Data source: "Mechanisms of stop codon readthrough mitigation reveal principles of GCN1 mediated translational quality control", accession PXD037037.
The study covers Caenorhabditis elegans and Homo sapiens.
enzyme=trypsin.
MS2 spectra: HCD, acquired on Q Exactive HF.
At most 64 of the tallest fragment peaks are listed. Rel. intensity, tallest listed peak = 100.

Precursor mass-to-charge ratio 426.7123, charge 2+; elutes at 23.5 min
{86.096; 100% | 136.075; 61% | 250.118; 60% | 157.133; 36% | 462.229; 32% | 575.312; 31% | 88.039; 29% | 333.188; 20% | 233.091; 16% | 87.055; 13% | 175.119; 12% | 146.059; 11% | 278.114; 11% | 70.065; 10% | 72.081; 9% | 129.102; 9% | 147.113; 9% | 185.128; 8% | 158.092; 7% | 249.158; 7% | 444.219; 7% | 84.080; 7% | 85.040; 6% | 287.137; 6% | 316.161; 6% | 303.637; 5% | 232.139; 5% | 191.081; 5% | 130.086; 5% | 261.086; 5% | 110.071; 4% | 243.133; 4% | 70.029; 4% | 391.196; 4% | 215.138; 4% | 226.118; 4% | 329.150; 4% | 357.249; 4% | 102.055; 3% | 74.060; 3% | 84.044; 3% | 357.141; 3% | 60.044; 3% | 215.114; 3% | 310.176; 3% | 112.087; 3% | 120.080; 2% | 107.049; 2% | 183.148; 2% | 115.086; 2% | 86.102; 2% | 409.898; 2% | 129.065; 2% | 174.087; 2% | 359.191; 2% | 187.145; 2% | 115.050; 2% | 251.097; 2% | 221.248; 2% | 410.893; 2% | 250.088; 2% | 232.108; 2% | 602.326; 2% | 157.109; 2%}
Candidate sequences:
#1 NYLETGR (prob. 99%)
Monoisotopic mass: 851.4137 Da
Precursor mass error: -4.3 ppm
Bonds covered: 5 of 6
Protein match: Adenosine 3'-phospho 5'-phosphosulfate transporter 1 (SLC35B2, Q8TB61)
Protein positions: 64-70
Species: Homo sapiens
Precursor neutral mass: 851.410 Da
Order taken from the database: N1-Y2
Fragment assignments: 74.060 [T immonium] | 84.044 [E-H2O immonium] | 86.096 [L/I immonium] | 87.055 [a1] | 102.055 [E immonium] | 112.087 [R-NH3 immonium] | 136.075 [Y immonium] | 157.109 [y1-H2O] | 158.092 [y1-NH3] | 175.119 [y1] | 215.114 [y2-NH3] | 215.138 [int LE-CO] | 232.139 [y2] | 243.133 [int LE] | 250.118 [a2] | 261.086 [b2-NH3] | 278.114 [b2] | 316.161 [y3-NH3] | 333.188 [y3] | 391.196 [b3] | 444.219 [y4-H2O] | 462.229 [y4] | 575.312 [y5]